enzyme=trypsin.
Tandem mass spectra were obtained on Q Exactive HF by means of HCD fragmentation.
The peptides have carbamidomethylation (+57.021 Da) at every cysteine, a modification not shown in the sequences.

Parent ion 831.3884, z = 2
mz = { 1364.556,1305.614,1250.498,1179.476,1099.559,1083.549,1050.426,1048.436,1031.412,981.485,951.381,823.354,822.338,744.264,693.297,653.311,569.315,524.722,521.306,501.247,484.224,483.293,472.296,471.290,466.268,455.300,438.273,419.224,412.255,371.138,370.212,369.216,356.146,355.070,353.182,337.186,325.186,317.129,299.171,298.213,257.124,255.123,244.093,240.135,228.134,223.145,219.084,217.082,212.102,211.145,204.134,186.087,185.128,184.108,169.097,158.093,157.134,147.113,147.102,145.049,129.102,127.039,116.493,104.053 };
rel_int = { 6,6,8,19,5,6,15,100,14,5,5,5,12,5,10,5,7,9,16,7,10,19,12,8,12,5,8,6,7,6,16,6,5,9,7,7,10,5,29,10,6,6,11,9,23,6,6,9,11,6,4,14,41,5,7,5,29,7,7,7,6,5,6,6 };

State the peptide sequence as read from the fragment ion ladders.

With m/z 831.3884 and charge 2+, the precursor has a neutral mass of 1660.762 Da.

For the y series, read from the C-terminus and start from water plus a proton (19.018):
y1 147.113: +128.095 = K
y2 204.134: +57.021 = G
y4 419.224: +215.090 = a gap that could be N + T, or Q + S
y6 693.297: +274.073 = a gap that could be C(+57.02) + N
y7 822.338: +129.041 = E
y8 951.381: +129.043 = E
y9 1048.436: +97.055 = P
y10 1179.476: +131.040 = M
y12 1364.556: +185.080 = a gap that could be A + N, or G + Q
The last y ion falls 297.21 short of MH+, which corresponds to a stretch that the mass alone does not identify

b ladder, read from the N-terminal end, beginning with a proton (1.007):
b2 185.128: +184.121 = a gap that could be A + L/I
b3 298.213: +113.085 = L/I
b4 412.255: +114.042 = N
b5 483.293: +71.038 = A

Combined: <gap 184.121>LNAMPEE<gap 274.073><gap 215.090>GK. These steps give only the mass of each gap. Read L as L or I.

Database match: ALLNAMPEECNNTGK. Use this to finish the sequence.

Gap 184.121 -> AL (184.121)
Gap 274.073 -> C[Carbamidomethyl]N (274.074)
Gap 215.090 -> NT (215.091)
Calculated mass 1660.755 Da; observed 1660.762 Da.

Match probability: 0.99
Peak identities: y1 +K (147.113) | y2 +G (204.134) | y4 +NT (419.224) | y6 +CN (693.297) | y7 +E (822.338) | y8 +E (951.381) | y9 +P (1048.436) | y9(2+) (524.722) | y10 +M (1179.476) | y12 +NA (1364.556) | b2 +AL (185.128) | b3 +L (298.213) | b4 +N (412.255) | b5 +A (483.293) | y1-H2O (129.102) | y9-NH3 (1031.412) | b5-NH3 (466.268) | a2 (157.134) | a5 (455.300) | int. NA-CO (158.093) | int. NA (186.087) | int. LN (228.134) | int. LNA (299.171) | int. NAM (317.129) | int. PEE (356.146) | int. PEECNN (744.264) | immonium M (104.053)